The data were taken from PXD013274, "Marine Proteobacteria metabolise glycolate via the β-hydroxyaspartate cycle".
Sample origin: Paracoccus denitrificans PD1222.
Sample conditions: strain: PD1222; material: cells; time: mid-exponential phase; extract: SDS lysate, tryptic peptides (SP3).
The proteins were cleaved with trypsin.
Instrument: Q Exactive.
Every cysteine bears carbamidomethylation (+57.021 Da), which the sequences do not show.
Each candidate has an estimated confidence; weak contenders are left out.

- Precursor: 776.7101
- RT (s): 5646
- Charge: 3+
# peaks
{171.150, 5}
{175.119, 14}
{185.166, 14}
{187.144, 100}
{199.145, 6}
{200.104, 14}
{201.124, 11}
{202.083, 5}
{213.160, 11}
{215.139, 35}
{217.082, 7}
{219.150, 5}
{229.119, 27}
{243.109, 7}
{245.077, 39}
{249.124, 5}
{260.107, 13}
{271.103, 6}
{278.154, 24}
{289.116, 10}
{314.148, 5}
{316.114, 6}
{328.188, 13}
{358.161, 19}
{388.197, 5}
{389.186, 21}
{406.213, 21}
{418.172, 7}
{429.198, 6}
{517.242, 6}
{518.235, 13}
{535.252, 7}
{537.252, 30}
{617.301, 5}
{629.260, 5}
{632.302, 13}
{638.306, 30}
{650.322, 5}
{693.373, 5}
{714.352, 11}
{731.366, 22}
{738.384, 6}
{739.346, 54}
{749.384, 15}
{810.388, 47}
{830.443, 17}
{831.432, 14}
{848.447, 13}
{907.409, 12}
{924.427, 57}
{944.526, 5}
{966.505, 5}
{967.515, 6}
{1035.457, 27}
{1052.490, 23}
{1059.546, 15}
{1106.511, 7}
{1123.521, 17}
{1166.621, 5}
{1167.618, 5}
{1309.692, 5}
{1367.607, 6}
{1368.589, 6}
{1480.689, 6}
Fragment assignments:
278.154,y2+
406.213,y3+
537.252,y4+
638.306,y5+
739.346,y6+
810.388,y7+
924.427,y8+
1052.490,y9+
1123.521,y10+
1367.607,y12+
1480.689,y13+
215.139,b2+
650.322,b6+
749.384,b7+
848.447,b8+
389.186,y3-NH3+
907.409,y8-NH3+
1035.457,y9-NH3+
518.235,y9-NH3++
1106.511,y10-NH3+
632.302,b6-H2O+
731.366,b7-H2O+
830.443,b8-H2O+
831.432,b8-NH3+
944.526,b9-NH3+
1059.546,b10-NH3+
187.144,a2+
171.150,int(VV-CO)
185.166,int(VL-CO)
199.145,int(VV)
200.104,int(AQ)
201.124,int(LS)
202.083,int(SN)
213.160,int(VL)
217.082,int(DE-CO)
229.119,int(LD)
243.109,int(QN)
245.077,int(DE)
260.107,int(MQ)
271.103,int(SNS-H2O)
289.116,int(SNS)
314.148,int(AQN)
316.114,int(DEA)
328.188,int(VLD)
358.161,int(LDE)
429.198,int(LDEA)
Candidate: TLSNSFVVLDEAQNATTMQMK (high, 99%)
Mods: none
Chemical formula: C98H162N26O35S2
Monoisotopic mass: 2327.1137 Da
Precursor error: -2.3 ppm
Matched intensity: 88%
Cleavages seen: 14 of 20
Source protein: PhoH-like protein (Pden_3692, A1B8B5)
Species: Paracoccus denitrificans
Precursor neutral mass: 2327.108 Da
Order not fixed by the main ion series: T1-L2, S3-F6, D10-E11, M20-K21